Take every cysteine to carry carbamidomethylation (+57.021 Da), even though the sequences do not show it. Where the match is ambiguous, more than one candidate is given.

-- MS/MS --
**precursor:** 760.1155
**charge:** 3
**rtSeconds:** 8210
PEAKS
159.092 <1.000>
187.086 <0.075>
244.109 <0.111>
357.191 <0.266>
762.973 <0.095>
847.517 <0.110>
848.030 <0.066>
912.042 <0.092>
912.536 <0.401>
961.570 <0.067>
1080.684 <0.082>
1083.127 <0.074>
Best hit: LGWVEAVSISRPLVAEIVALR - 90%
Modified residues: none
Elemental formula: C105H176N28O28
Theoretical neutral mass: 2277.3209 Da
Bonds covered: 5 of 20
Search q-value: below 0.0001
Measured neutral mass: 2277.325 Da
Order not shown by the fragments: G2-W3, A6-R11, P12-R21
Peak annotations:
| m/z | ion |
|---|---|
| 1080.684 | y10 |
| 847.517 | y16(2+) |
| 912.042 | y17(2+) |
| 961.570 | y18(2+) |
| 1083.127 | y20(2+) |
| 357.191 | b3 |
| 244.109 | internal GW |
| 159.092 | imm(W) |

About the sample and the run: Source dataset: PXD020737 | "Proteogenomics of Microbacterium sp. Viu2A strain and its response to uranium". Species: Microbacterium sp. Protease used: trypsin. Spectrometer: Q Exactive HF.